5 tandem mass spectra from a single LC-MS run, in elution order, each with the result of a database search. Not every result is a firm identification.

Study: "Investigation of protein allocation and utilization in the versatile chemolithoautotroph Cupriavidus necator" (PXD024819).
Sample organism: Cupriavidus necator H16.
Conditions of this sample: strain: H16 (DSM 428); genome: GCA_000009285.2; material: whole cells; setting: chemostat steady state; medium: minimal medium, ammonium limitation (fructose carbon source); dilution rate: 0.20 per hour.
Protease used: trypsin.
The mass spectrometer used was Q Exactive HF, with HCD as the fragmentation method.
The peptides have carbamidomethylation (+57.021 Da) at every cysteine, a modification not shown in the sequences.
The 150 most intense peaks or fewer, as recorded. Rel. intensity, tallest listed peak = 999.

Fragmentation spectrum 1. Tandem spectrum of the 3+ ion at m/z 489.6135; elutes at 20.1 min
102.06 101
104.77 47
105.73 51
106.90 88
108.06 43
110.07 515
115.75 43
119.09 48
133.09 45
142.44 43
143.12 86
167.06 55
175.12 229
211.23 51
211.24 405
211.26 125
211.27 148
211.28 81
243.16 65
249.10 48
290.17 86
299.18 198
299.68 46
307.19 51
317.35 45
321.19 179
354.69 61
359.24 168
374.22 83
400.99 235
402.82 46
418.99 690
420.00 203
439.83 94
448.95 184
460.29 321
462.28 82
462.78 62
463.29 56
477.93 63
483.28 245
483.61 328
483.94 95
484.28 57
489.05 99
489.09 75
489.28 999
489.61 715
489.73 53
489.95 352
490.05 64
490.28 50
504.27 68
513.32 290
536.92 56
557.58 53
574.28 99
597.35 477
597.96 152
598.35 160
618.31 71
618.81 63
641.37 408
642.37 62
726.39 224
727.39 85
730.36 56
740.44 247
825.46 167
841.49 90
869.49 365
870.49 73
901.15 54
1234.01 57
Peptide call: LRGSVQVEHTLAR picked at isotope +1 [near certain]
Molecular formula: C62H108N22O19; Species: Cupriavidus necator; Stretches of unproven order: L1-V5, L11-A12
Ions assigned: E immonium = 102.06; H immonium = 110.07; y1 = 175.12; y5-H2O(2+) = 290.17; y5(2+) = 299.18; y5(2+) isotope = 299.68; b6(2+) = 321.19; y6-H2O(2+) = 354.69; y3 = 359.24; y4 = 460.29; precursor-H2O(3+) = 483.28; precursor-NH3(3+) = 483.61; precursor-NH3(3+) isotope = 483.94; precursor-NH3(3+) 2nd isotope = 484.28; precursor(3+) = 489.28; precursor(3+) isotope = 489.61; precursor(3+) 2nd isotope = 489.95; precursor(3+) 3rd isotope = 490.28; b5 = 513.32; y5 = 597.35; y5 isotope = 598.35; b6 = 641.37; b6 isotope = 642.37; y6 = 726.39; y6 isotope = 727.39; b7 = 740.44; y7 = 825.46; a8 = 841.49; b8 = 869.49; b8 isotope = 870.49

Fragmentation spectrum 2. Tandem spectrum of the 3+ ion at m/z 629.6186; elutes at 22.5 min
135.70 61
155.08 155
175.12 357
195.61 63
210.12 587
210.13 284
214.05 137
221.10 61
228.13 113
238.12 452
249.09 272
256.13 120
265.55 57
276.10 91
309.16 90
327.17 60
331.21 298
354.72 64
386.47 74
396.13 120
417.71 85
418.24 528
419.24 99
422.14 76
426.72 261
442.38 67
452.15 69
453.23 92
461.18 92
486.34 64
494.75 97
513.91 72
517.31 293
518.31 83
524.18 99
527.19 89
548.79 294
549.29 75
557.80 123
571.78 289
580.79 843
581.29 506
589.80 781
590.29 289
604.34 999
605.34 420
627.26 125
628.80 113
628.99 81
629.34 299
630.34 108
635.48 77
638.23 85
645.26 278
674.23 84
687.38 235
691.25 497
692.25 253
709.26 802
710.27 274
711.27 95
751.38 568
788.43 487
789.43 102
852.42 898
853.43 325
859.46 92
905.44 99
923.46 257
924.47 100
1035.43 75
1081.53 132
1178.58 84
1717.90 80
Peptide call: M(diox)TMQGGAPGTATM(ox)SVSGVR [likely] / MTM(diox)QGGAPGTATM(ox)SVSGVR [long shot]
Same sequence; the site is what is uncertain.
Species: Cupriavidus necator
Ions assigned for the leading candidate: int PG = 155.08; y1 = 175.12; int TM(ox)-CO = 221.10; int PGT-H2O = 238.12; int TM(ox) = 249.09; int PGT = 256.13; int APGT = 327.17; y3 = 331.21; b3 = 396.13; y8-H2O(2+) = 417.71; y4 = 418.24; y4 isotope = 419.24; y8(2+) = 426.72; y9-H2O(2+) = 453.23; y5 = 517.31; y5 isotope = 518.31; b4 = 524.18; y12-CH4SO(2+) = 557.80; y12-H2O(2+) = 580.79; y12-H2O(2+) isotope = 581.29; y12(2+) = 589.80; y12(2+) isotope = 590.29; y6 = 604.34; y6 isotope = 605.34; b6 = 638.23; y7-CH4SO = 687.38; b7-H2O = 691.25; b7 = 709.26; b7 isotope = 710.27; b7 2nd isotope = 711.27; y7 = 751.38; y8-CH4SO = 788.43; y8-CH4SO isotope = 789.43; y8 = 852.42; y8 isotope = 853.43; y9-CH4SO = 859.46; y9 = 923.46; y9 isotope = 924.47; b11 = 1035.43; y11 = 1081.53; y12 = 1178.58

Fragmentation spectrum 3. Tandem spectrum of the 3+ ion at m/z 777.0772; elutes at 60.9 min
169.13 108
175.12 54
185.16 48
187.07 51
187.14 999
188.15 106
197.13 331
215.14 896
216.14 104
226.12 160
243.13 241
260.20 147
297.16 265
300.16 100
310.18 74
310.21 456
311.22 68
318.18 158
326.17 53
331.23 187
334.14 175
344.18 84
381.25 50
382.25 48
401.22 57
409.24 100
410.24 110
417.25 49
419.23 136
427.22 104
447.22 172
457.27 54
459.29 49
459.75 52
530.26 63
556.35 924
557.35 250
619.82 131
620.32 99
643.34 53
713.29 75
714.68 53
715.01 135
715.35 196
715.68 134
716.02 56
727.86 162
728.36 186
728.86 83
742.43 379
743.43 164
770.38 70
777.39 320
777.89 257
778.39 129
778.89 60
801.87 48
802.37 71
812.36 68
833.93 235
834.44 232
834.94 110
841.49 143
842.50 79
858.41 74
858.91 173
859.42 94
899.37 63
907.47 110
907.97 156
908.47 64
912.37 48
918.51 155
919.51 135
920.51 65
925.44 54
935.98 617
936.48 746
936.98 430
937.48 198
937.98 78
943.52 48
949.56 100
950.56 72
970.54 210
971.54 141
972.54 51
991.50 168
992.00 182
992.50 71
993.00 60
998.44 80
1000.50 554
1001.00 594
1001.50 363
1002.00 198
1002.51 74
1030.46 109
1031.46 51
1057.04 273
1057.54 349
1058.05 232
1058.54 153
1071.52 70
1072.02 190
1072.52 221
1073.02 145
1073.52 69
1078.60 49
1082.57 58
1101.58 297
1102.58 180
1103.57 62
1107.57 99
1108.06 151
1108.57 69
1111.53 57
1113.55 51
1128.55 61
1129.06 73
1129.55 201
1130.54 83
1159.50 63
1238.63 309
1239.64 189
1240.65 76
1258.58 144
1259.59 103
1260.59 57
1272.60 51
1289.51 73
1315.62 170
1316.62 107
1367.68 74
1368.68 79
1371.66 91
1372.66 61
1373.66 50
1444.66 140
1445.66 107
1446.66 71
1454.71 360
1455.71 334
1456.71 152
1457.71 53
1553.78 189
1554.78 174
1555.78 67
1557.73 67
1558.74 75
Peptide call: LTIEGFIVSEHMEVWPQALK picked at isotope +2 [near certain]
Molecular formula: C108H167N25O30S; Species: Cupriavidus necator; Stretches of unproven order: L19-K20
Ions assigned: int EG = 187.07; a2 = 187.14; a2 isotope = 188.15; b2-H2O = 197.13; b2 = 215.14; b2 isotope = 216.14; int PQ = 226.12; int IE = 243.13; y2 = 260.20; int PQA = 297.16; int IEG = 300.16; b3-H2O = 310.21; b3-H2O isotope = 311.22; int GFI = 318.18; int TIE-H2O = 326.17; y3 = 331.23; int EGF = 334.14; int TIE = 344.18; int PQAL = 410.24; int GFIV = 417.25; int IEGF = 447.22; b4 = 457.27; y4 = 459.29; y5 = 556.35; y5 isotope = 557.35; y10(2+) = 619.82; y10(2+) isotope = 620.32; b6-H2O = 643.34; y12(2+) = 727.86; y12(2+) isotope = 728.36; y12(2+) 2nd isotope = 728.86; y6 = 742.43; y6 isotope = 743.43; y14(2+) = 833.93; y14(2+) isotope = 834.44; y14(2+) 2nd isotope = 834.94; y7 = 841.49; y7 isotope = 842.50; y15(2+) = 907.47; y15(2+) isotope = 907.97; y15(2+) 2nd isotope = 908.47; y16(2+) = 935.98; y16(2+) isotope = 936.48; y16(2+) 2nd isotope = 936.98; y16(2+) 3rd isotope = 937.48; y8 = 970.54; y8 isotope = 971.54; y8 2nd isotope = 972.54; y17-H2O(2+) = 991.50; y17-H2O(2+) isotope = 992.00; y17-H2O(2+) 2nd isotope = 992.50; y17-H2O(2+) 3rd isotope = 993.00; y17(2+) = 1000.50; y17(2+) isotope = 1001.00; y17(2+) 2nd isotope = 1001.50; y17(2+) 3rd isotope = 1002.00; y18(2+) = 1057.04; y18(2+) isotope = 1057.54; y18(2+) 2nd isotope = 1058.05; y18(2+) 3rd isotope = 1058.54; y9 = 1101.58; y9 isotope = 1102.58; y9 2nd isotope = 1103.57; y19(2+) = 1107.57; y19(2+) isotope = 1108.06; y19(2+) 2nd isotope = 1108.57; y10 = 1238.63; y10 isotope = 1239.64; y11 = 1367.68; y11 isotope = 1368.68; y12 = 1454.71; y12 isotope = 1455.71; y12 2nd isotope = 1456.71; y12 3rd isotope = 1457.71; y13 = 1553.78; y13 isotope = 1554.78; y13 2nd isotope = 1555.78

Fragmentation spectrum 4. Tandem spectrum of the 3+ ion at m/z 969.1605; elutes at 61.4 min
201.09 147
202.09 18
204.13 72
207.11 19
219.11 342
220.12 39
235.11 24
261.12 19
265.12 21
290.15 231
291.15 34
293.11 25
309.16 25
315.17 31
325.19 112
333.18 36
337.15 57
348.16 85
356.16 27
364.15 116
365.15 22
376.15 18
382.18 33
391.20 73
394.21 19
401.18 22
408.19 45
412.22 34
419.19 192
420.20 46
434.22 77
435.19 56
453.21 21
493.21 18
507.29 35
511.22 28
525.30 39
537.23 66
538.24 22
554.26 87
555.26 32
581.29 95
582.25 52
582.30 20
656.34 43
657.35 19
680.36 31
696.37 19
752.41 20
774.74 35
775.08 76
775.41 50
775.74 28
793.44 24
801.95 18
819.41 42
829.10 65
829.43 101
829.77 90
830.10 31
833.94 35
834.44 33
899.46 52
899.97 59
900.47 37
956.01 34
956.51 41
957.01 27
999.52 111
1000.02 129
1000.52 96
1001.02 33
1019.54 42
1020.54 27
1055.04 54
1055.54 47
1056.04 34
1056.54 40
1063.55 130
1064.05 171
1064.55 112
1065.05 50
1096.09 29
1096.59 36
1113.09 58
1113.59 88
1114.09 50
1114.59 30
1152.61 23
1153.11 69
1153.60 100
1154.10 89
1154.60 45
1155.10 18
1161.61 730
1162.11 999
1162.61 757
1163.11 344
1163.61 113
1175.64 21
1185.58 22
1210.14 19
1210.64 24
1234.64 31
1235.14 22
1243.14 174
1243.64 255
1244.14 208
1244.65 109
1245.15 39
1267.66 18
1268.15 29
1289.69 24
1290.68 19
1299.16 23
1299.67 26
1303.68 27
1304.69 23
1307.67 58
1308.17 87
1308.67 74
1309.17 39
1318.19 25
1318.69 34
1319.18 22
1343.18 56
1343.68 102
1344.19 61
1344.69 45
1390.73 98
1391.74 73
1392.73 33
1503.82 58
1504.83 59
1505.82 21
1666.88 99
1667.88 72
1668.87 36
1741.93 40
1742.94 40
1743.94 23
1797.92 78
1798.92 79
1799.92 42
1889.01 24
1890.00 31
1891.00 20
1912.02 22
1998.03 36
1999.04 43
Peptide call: AFAEYPVQSLMYITNRPELVFTEGK picked at isotope +2 [near certain]
Molecular formula: C134H203N31O39S; Species: Cupriavidus necator; Stretches of unproven order: A1-F2, P17-E18, G24-K25
Ions assigned: int AE = 201.09; int AE isotope = 202.09; y2 = 204.13; b2 = 219.11; b2 isotope = 220.12; int YP = 261.12; int EY-CO = 265.12; b3 = 290.15; b3 isotope = 291.15; int EY = 293.11; y3-H2O = 315.17; int PVQ = 325.19; y3 = 333.18; int FAE = 348.16; int AEY = 364.15; int AEY isotope = 365.15; a4 = 391.20; b4-H2O = 401.18; int LMY = 408.19; int PVQS = 412.22; b4 = 419.19; b4 isotope = 420.20; y4 = 434.22; int FTEG = 435.19; int FAEY = 511.22; int PVQSL = 525.30; a5 = 554.26; a5 isotope = 555.26; y5 = 581.29; b5 = 582.25; int PVQSLM = 656.34; int PVQSLM isotope = 657.35; y6 = 680.36; y13(2+) = 752.41; y7 = 793.44; y14(2+) = 833.94; y14(2+) isotope = 834.44; y15(2+) = 899.46; y15(2+) isotope = 899.97; y15(2+) 2nd isotope = 900.47; y16(2+) = 956.01; y16(2+) isotope = 956.51; y16(2+) 2nd isotope = 957.01; y17(2+) = 999.52; y17(2+) isotope = 1000.02; y17(2+) 2nd isotope = 1000.52; y17(2+) 3rd isotope = 1001.02; y9 = 1019.54; y9 isotope = 1020.54; y18-NH3(2+) = 1055.04; y18-NH3(2+) isotope = 1055.54; y18-NH3(2+) 2nd isotope = 1056.04; y18-NH3(2+) 3rd isotope = 1056.54; y18(2+) = 1063.55; y18(2+) isotope = 1064.05; y18(2+) 2nd isotope = 1064.55; y18(2+) 3rd isotope = 1065.05; y19(2+) = 1113.09; y19(2+) isotope = 1113.59; y19(2+) 2nd isotope = 1114.09; y19(2+) 3rd isotope = 1114.59; y20-H2O(2+) = 1152.61; y20(2+) = 1161.61; y20(2+) isotope = 1162.11; y20(2+) 2nd isotope = 1162.61; y20(2+) 3rd isotope = 1163.11; y10 = 1175.64; y21-NH3(2+) = 1234.64; y21-NH3(2+) isotope = 1235.14; y21(2+) = 1243.14; y21(2+) isotope = 1243.64; y21(2+) 2nd isotope = 1244.14; y21(2+) 3rd isotope = 1244.65; y11 = 1289.69; y22(2+) = 1307.67; y22(2+) isotope = 1308.17; y22(2+) 2nd isotope = 1308.67; y22(2+) 3rd isotope = 1309.17; y23(2+) = 1343.18; y23(2+) isotope = 1343.68; y23(2+) 2nd isotope = 1344.19; y23(2+) 3rd isotope = 1344.69; y12 = 1390.73; y12 isotope = 1391.74; y12 2nd isotope = 1392.73; y13 = 1503.82; y13 isotope = 1504.83; y13 2nd isotope = 1505.82; y14 = 1666.88; y14 isotope = 1667.88; y14 2nd isotope = 1668.87; y15 = 1797.92; y15 isotope = 1798.92; y15 2nd isotope = 1799.92; y17 = 1998.03; y17 isotope = 1999.04

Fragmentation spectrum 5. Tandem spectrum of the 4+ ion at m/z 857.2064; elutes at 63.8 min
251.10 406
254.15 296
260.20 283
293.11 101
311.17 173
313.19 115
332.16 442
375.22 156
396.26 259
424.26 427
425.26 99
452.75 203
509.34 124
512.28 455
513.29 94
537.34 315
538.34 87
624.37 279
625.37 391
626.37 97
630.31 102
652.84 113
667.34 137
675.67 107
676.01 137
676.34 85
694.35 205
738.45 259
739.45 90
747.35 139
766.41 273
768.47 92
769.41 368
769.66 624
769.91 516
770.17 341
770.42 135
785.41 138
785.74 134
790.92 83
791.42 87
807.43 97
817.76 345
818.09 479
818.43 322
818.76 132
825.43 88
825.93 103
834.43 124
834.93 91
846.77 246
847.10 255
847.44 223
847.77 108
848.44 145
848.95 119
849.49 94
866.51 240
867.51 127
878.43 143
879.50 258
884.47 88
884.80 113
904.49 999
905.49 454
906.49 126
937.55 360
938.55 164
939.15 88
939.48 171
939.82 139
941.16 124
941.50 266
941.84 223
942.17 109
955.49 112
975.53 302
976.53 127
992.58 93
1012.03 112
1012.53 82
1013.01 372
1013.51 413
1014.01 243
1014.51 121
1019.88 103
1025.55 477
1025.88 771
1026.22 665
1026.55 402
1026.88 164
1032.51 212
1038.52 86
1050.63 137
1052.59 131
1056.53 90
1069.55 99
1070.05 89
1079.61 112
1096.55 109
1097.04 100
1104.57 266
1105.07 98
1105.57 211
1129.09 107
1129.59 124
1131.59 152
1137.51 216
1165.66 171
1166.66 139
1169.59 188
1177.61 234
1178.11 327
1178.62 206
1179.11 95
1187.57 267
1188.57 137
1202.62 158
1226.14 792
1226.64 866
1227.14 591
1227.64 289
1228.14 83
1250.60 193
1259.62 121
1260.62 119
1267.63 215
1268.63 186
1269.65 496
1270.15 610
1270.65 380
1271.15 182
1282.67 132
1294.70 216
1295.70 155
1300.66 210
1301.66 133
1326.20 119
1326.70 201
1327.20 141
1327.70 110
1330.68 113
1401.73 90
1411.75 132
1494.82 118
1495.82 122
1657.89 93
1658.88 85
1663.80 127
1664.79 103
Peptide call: YSVPGVGLISPPPHHDIYSIEDLAQLIHDLK picked at isotope +2 [near certain]
Molecular formula: C158H243N39O46; Species: Cupriavidus necator; Stretches of unproven order: Y1-S2, P4-V6, G7-L8, P13-H14, D16-I17, S19-I20, L30-K31
Ions assigned: b2 = 251.10; int VPG = 254.15; y2 = 260.20; int PGVG = 311.17; y5(2+) = 313.19; b3-H2O = 332.16; y3 = 375.22; int PGVGL = 424.26; int PGVGL isotope = 425.26; y4 = 512.28; y4 isotope = 513.29; int PGVGLI = 537.34; int PGVGLI isotope = 538.34; y5 = 625.37; y5 isotope = 626.37; y6 = 738.45; y6 isotope = 739.45; y28(4+) = 769.41; y28(4+) isotope = 769.66; b15(2+) = 769.91; b15(2+) isotope = 770.42; y20(3+) = 785.41; y20(3+) isotope = 785.74; y21(3+) = 817.76; y21(3+) isotope = 818.09; y21(3+) 2nd isotope = 818.43; y21(3+) 3rd isotope = 818.76; y22(3+) = 846.77; y22(3+) isotope = 847.10; y22(3+) 2nd isotope = 847.44; y22(3+) 3rd isotope = 847.77; y7-NH3 = 849.49; y7 = 866.51; y7 isotope = 867.51; y23(3+) = 884.47; y23(3+) isotope = 884.80; y8 = 937.55; y8 isotope = 938.55; y25(3+) = 941.16; y25(3+) isotope = 941.50; y25(3+) 2nd isotope = 941.84; y25(3+) 3rd isotope = 942.17; y17(2+) = 1012.03; y17(2+) isotope = 1012.53; y28(3+) = 1025.55; y28(3+) isotope = 1025.88; y28(3+) 2nd isotope = 1026.22; y28(3+) 3rd isotope = 1026.55; y9 = 1050.63; b11-H2O = 1052.59; y19(2+) = 1129.09; y19(2+) isotope = 1129.59; y10 = 1165.66; y10 isotope = 1166.66; y20(2+) = 1177.61; y20(2+) isotope = 1178.11; y20(2+) 2nd isotope = 1178.62; y20(2+) 3rd isotope = 1179.11; y21(2+) = 1226.14; y21(2+) isotope = 1226.64; y21(2+) 2nd isotope = 1227.14; y21(2+) 3rd isotope = 1227.64; y22(2+) = 1269.65; y22(2+) isotope = 1270.15; y22(2+) 2nd isotope = 1270.65; y22(2+) 3rd isotope = 1271.15; y11 = 1294.70; y11 isotope = 1295.70; y23(2+) = 1326.20; y23(2+) isotope = 1326.70; y23(2+) 2nd isotope = 1327.20; y23(2+) 3rd isotope = 1327.70; y13 = 1494.82; y13 isotope = 1495.82; y14 = 1657.89; y14 isotope = 1658.88